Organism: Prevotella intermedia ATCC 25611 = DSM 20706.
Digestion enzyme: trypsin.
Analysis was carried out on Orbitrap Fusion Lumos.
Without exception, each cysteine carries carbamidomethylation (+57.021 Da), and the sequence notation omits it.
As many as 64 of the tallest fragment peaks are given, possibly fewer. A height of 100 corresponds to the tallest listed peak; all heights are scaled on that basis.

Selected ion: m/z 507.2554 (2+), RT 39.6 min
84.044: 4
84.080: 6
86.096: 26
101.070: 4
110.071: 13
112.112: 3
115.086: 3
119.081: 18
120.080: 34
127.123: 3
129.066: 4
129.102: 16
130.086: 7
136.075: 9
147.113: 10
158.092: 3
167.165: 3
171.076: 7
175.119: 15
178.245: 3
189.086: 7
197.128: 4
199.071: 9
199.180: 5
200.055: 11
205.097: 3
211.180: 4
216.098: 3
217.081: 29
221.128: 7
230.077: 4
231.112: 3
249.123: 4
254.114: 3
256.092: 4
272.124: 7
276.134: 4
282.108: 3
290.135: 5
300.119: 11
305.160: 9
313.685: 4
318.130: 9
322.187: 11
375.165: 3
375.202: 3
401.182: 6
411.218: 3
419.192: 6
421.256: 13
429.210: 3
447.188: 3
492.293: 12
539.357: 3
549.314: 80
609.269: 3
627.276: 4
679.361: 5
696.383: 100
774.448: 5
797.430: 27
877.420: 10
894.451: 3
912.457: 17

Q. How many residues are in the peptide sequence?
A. It contains 9 residues.

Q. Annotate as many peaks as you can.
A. 101.07 GA-CO internal; 120.08 immonium F; 129.07 GA internal; 158.09 y1-NH3+; 175.12 y1+; 189.09 a2+; 199.07 b2-H2O+; 200.06 b2-NH3+; 205.10 FG internal; 217.08 b2+; 221.13 TF-CO internal; 231.11 TF-H2O internal; 249.12 TF internal; 276.13 FGA internal; 290.14 a3+; 300.12 b3-H2O+; 305.16 y2-NH3+; 318.13 b3+; 322.19 y2+; 375.20 FGAV internal; 421.26 y3+; 447.19 b4-H2O+; 492.29 y4+; 549.31 y5+; 679.36 y6-NH3+; 696.38 y6+; 797.43 y7+; 894.45 y8-H2O+; 912.46 y8+

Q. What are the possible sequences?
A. TN(+0.98)TFGAVFR [secure, 98%]

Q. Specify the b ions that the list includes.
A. b2 and b3.

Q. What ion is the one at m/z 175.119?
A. The signal at m/z 175.119 is annotated y1+: the last residue (R), charge 1+.

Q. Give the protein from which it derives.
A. Asparagine--tRNA ligase (asnS, A0A2M8TUD0), residues 144 to 152.